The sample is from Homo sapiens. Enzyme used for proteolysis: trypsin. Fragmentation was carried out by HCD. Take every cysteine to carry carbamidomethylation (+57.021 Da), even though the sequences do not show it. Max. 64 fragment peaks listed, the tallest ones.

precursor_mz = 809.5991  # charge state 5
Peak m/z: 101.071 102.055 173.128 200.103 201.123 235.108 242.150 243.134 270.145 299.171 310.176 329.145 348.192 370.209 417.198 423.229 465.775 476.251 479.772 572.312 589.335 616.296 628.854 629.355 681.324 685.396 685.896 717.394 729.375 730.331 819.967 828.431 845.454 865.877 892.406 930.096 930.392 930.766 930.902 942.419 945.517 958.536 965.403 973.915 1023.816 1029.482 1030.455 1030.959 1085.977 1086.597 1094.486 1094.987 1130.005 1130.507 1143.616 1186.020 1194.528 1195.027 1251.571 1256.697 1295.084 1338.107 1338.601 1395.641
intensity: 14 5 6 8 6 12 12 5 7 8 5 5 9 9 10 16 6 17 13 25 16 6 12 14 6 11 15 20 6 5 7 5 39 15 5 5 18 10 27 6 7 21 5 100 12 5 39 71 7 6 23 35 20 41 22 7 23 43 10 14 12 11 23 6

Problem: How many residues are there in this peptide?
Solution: 34 residues in total.

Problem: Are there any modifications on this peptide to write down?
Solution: Yes, this peptide carries oxidation on M26.

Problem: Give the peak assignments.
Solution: 310.18 y2 +YK; 681.32 y5 +NQE; 865.88 y13++; 930.39 y14++ +E; 973.92 y15++ +S; 1030.46 y16++ +L; 1094.49 y17++ +Q; 1130.01 y18++ +A; 1194.53 y19++ +E; 1338.11 y22++ +SSI; 892.41 y22+++; 930.10 y23+++ +I; 1029.48 y26+++ +QGL; 235.11 b2 +YA; 348.19 b3 +L; 476.25 b4 +Q; 589.34 b5 +L; 717.39 b6 +Q; 845.45 b7 +Q; 958.54 b8 +I; 1086.60 b9 +Q; 1143.62 b10 +G; 1256.70 b11 +L; 965.40 y15-NH3++; 1085.98 y17-NH3++; 1186.02 y19-NH3++; 572.31 b5-NH3; 828.43 b7-NH3; 173.13 int. IS-CO; 200.10 int. AQ; 201.12 int. IS; 242.15 int. LQ; 243.13 int. IE; 299.17 int. IQG; 329.15 int. EAQ; 370.21 int. QLQ; 417.20 int. SSIE; 101.07 immonium Q; 102.06 immonium E; 930.90 y14++ 13C; 1030.96 y16++ 13C; 1094.99 y17++ 13C; 1130.51 y18++ 13C; 1195.03 y19++ 13C; 1338.60 y22++ 13C

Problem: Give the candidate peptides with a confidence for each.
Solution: YALQLQQIQGLISSIEAQLSELRSEM(+15.99)ECQNQEYK
Estimated confidence: firm, 99%

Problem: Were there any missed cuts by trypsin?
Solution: Yes; the enzyme missed 1, after R23.

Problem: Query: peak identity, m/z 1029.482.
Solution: At m/z 1029.482: y26+++, corresponding to the last 26 residues (QGLISSIEAQLSELRSEMECQNQEYK), charge 3+.

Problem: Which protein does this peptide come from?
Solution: Keratin, type I cytoskeletal 13 (KRT13, P13646), residues 356 to 389.

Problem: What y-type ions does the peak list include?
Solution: y2, y5, y13, y14, y15, y16, y17, y18, y19, y22, y23 and y26.